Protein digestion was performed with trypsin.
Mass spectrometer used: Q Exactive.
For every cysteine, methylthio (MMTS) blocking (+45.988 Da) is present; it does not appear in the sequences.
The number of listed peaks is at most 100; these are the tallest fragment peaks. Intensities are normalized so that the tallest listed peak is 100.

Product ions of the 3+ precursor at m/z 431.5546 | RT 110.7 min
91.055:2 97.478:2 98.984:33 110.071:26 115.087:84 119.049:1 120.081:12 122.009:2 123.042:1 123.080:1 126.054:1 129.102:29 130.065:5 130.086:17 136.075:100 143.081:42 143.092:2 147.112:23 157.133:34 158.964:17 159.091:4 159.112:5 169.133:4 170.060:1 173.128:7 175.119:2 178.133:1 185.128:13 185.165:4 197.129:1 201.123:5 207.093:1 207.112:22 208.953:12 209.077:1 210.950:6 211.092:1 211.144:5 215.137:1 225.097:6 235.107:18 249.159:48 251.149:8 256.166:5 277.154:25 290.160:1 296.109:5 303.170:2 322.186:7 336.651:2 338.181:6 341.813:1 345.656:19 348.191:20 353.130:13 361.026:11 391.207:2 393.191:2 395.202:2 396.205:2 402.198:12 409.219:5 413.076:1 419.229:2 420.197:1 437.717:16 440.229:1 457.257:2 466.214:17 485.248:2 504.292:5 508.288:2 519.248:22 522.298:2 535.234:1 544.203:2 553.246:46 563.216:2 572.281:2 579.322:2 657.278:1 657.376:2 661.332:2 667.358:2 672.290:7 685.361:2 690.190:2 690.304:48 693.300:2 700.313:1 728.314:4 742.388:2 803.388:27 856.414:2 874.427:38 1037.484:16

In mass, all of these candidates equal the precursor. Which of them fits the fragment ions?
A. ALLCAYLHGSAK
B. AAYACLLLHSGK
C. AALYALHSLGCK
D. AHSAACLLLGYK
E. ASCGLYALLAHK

Candidate C, AALYALHSLGCK. Compare the matched b and y ions: 2 for A, 2 for B, 16 for C, 1 for D and 1 for E.

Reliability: confident
Annotation: 110.071 imm H, 115.087 a2, 129.102 y1-H2O, 130.086 y1-NH3, 136.075 imm Y, 143.081 b2, 147.112 y1, 157.133 internal-AL-CO, 173.128 internal-SL-CO, 185.128 internal-AL, 201.123 internal-SL, 207.112 internal-YA-CO, 225.097 y4-NH3^2, 235.107 internal-YA, 249.159 internal-LY-CO, 251.149 internal-LH, 256.166 b3, 277.154 internal-LY, 296.109 y2, 322.186 internal-ALH, 336.651 y6-H2O^2, 338.181 internal-LHS, 345.656 y6^2, 348.191 internal-ALY, 353.130 y3, 393.191 y7-H2O^2, 395.202 internal-HSLG, 402.198 y7^2, 409.219 internal-ALHS, 419.229 b4, 437.717 y8^2, 466.214 y4, 485.248 internal-YALH, 519.248 y9^2, 535.234 y5-H2O, 553.246 y5, 672.290 y6-H2O, 690.304 y6, 803.388 y7, 856.414 y8-H2O, 874.427 y8, 1037.484 y9